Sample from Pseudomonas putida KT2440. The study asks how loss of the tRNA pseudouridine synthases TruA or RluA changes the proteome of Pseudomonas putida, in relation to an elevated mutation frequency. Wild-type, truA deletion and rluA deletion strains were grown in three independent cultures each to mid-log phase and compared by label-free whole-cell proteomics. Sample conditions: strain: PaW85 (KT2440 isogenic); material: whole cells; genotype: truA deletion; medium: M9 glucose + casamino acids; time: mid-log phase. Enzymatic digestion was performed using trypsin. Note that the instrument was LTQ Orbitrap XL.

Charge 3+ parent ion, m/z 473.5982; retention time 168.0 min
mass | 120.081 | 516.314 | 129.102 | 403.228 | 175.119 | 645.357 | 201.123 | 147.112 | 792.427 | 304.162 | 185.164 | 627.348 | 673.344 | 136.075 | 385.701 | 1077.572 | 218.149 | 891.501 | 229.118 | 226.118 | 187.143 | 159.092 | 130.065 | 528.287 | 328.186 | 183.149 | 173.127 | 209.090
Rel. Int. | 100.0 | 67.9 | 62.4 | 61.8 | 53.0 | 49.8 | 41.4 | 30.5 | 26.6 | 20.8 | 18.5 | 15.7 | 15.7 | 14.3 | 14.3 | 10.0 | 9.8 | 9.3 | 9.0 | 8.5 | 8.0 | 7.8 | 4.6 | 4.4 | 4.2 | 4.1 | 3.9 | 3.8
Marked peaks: 120.081 imm. F, 159.092 imm. W, 175.119 y1, 201.123 internal VE-CO, 229.118 internal VE, 304.162 y2, 403.228 y3, 516.314 y4, 528.287 b4, 627.348 y5-H2O, 645.357 y5, 792.427 y6, 891.501 y7, 1077.572 y8
ID: VNKWVFEIVER 99%
PTMs: none; Formula: C67H103N17O17; Theoretical neutral mass: 1417.7718 Da; Explained intensity: 70%; Bonds covered: 8 of 10; Precursor neutral mass: 1417.773 Da